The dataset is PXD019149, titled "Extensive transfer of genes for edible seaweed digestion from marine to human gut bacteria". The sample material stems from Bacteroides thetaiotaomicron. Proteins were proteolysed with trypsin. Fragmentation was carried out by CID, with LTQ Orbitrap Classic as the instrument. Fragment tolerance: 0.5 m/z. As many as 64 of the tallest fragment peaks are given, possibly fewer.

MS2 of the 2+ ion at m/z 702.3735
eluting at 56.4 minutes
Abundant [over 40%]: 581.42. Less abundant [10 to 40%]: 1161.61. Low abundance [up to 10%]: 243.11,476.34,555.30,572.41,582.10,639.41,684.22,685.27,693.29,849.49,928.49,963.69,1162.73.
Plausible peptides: {"IEPTNPLYTLDK": "90%"}
Molecular formula: C64H102N14O21
Intensity explained: 92%
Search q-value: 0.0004
From protein: NigD-like protein (DW011_05125, A0A415M514)
Position in protein: 110-121
Precursor neutral mass: 1402.732 Da
Assigned peaks: b2 243.11, y4 476.34, b5 555.30, y10-H2O²⁺ 572.41, y10²⁺ 581.42, y5 639.41, p-H2O²⁺ 693.29, y7 849.49, b8 928.49, y10 1161.61, y10 iso1 1162.73